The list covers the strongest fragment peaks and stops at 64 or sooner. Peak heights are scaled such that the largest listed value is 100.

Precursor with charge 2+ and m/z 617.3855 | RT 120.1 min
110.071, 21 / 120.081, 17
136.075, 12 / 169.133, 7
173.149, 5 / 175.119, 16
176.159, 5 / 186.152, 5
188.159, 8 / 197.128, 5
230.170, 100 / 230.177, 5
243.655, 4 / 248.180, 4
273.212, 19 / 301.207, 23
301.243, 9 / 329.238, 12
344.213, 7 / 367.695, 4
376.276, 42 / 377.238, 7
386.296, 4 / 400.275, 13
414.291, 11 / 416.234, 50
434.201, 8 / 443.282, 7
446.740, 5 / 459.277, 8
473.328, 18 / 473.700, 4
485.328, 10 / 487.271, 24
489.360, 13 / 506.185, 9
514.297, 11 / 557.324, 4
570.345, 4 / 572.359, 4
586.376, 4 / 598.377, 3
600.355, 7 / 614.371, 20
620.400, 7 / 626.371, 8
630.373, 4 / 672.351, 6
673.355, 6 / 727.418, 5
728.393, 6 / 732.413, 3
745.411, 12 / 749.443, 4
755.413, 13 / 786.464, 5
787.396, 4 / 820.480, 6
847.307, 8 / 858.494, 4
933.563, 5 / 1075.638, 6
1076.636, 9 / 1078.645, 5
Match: [+229.1629]-ALAEMLK[+229.1629]
Probability correct: 0.99
Mods: a TMT 6/10/11-plex tag on the N-terminus and a TMT 6/10/11-plex tag on K7; Calculated mass: 1232.7568 Da; Precursor mass error: -0.3 ppm; Backbone bonds with an ion: 6 of 6; Residues the ladder does not order: none
Peak identities:
| m/z | ion |
|---|---|
| 230.170 | whole tag |
| 376.276 | y1 |
| 301.207 | b1 |
| 614.371 | b4 |
| 273.212 | a1 |
| 489.360 | y2 |
| 745.411 | b5 |
| 414.291 | b2 |
| 485.328 | b3 |
| 620.400 | y3 |
| 820.480 | y5 |
| 933.563 | y6 |
| 386.296 | a2 |
| 586.376 | a4 |
| 749.443 | y4 |
| 858.494 | b6 |
| 732.413 | y4-NH3 |

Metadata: This one is from Sus scrofa domesticus. Experimental condition: material: lung tissue; tmt mix: control and hydrogen sulfide inhalation lung samples; fraction: fraction 4. Protease: trypsin. The spectra come from Orbitrap Fusion Lumos, and fragmentation was by HCD.